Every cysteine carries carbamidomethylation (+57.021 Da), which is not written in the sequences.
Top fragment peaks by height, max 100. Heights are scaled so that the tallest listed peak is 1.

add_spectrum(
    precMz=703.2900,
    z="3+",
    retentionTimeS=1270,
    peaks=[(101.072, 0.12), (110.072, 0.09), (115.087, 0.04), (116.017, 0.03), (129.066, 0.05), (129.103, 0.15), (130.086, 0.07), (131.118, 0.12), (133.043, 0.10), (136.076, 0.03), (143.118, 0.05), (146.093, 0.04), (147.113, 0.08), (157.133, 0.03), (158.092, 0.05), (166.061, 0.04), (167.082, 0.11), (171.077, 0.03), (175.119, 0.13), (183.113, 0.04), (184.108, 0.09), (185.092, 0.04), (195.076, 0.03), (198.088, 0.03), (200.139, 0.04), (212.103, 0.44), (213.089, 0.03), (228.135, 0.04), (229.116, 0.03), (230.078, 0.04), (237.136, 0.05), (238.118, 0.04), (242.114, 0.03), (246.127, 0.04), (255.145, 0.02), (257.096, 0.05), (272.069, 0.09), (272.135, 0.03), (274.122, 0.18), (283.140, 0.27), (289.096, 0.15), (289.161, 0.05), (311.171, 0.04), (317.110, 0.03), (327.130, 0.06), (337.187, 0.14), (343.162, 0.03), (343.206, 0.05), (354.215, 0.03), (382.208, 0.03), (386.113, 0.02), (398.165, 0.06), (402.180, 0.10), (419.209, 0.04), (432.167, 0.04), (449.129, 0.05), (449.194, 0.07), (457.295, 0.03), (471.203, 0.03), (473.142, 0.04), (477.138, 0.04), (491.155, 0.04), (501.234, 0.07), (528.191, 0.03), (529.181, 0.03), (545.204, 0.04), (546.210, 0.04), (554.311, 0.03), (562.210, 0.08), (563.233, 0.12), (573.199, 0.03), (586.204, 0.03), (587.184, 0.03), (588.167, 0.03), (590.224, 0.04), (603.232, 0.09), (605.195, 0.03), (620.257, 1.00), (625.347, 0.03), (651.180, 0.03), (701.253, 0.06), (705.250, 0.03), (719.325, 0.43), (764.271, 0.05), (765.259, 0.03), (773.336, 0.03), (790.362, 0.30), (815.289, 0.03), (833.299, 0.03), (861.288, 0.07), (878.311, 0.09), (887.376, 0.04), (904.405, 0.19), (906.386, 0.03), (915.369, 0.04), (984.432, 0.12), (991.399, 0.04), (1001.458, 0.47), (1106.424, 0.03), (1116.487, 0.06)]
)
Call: LCQCSDNIDPNAVGNCNR via the M+1 peak (prob. 75%); LCQCSDN[+0.9840]IDPNAVGNCNR (prob. 15%)
Deamidation and a 13C precursor both add about 1 Da.
Source protein: Laminin subunit gamma-1 (LAMC1, P11047)
Assigned peaks (top candidate):
ion	m/z
y1 +R	175.12
y2 +N	289.16
y3 +C	449.19
y4 +N	563.23
y5 +G	620.26
y6 +V	719.33
y7 +A	790.36
y8 +N	904.41
y9 +P	1001.46
y9 2+	501.23
y10 +D	1116.49
y14 2+	773.34
b2 +LC	274.12
b3 +Q	402.18
b4 +C	562.21
b6 +SD	764.27
b7 +N	878.31
b8 +I	991.40
b9 +D	1106.42
y1-NH3	158.09
y2-NH3	272.14
y3-NH3	432.17
y4-NH3	546.21
y5-NH3	603.23
y8-NH3	887.38
y9-NH3	984.43
b7-NH3	861.29
a2	246.13
internal PN-CO	184.11
internal DP-CO	185.09
internal NI-CO	200.14
internal PN	212.10
internal DP	213.09
internal NI	228.14
internal ID	229.12
internal DN	230.08
internal PNA	283.14
internal CQ	289.10
internal SDN	317.11
internal DPN	327.13
internal DNI	343.16
internal PNAV	382.21
internal DPNA	398.17
internal CQC	449.13
internal CSDN	477.14
internal QCSD	491.16
Imm-Q	101.07
Imm-C(cam)	133.04

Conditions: The sample is from Homo sapiens. Cell culture supernatants (secretome) of IL-1beta stimulated HUVECs were digested and analysed by shotgun LC-MS/MS on a Q Exactive orbitrap. Conditions of this sample: strain: HUVEC (primary human umbilical vein endothelial cells); material: cell culture supernatant (secretome); treatment: interleukin-1 beta; method: shotgun LC-MS/MS, Q Exactive. The proteins underwent trypsin digestion. Spectra were acquired by HCD fragmentation.